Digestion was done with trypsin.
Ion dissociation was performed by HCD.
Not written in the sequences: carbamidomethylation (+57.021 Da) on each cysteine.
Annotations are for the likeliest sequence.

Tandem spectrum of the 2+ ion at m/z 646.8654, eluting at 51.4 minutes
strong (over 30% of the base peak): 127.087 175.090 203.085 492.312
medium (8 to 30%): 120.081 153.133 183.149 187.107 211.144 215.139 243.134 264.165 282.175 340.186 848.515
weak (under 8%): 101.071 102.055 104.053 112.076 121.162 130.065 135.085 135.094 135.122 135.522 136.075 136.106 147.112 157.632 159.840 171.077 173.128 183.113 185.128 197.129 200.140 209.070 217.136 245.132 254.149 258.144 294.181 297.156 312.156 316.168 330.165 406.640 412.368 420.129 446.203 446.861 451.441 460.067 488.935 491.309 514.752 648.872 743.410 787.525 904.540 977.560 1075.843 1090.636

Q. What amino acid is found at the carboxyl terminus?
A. Lysine [K].

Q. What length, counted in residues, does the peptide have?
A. Number of residues: 12.

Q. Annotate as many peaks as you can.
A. 492.312 y4 | 203.085 b2 | 175.090 a2 | 340.186 int(PLE) | 848.515 y8 | 282.175 y2 | 211.144 int(PL) | 243.134 int(LE) | 264.165 y2-H2O | 215.139 int(LE-CO) | 183.149 int(PL-CO) | 153.133 y1 | 312.156 int(LES-H2O) | 217.136 int(ML-CO) | 316.168 b3 | 197.129 int(VP) | 977.560 y9 | 135.122 y1-H2O | 136.106 y1-NH3 | 330.165 int(LES) | 104.053 imm. M | 1090.636 y10 | 245.132 int(ML) | 102.055 imm. E | 258.144 int(SIG) | 254.149 int(GVP)

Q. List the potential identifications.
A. AMLESIGVPLEK[Label:13C(6)], 99%

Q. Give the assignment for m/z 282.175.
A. What appears at m/z 282.175 is y2, namely the last 2 residues (EK), charge 1+.

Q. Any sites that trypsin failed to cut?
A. It has none.

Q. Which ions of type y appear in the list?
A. y1, y2, y4, y8, y9 and y10.

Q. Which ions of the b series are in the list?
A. b2 and b3.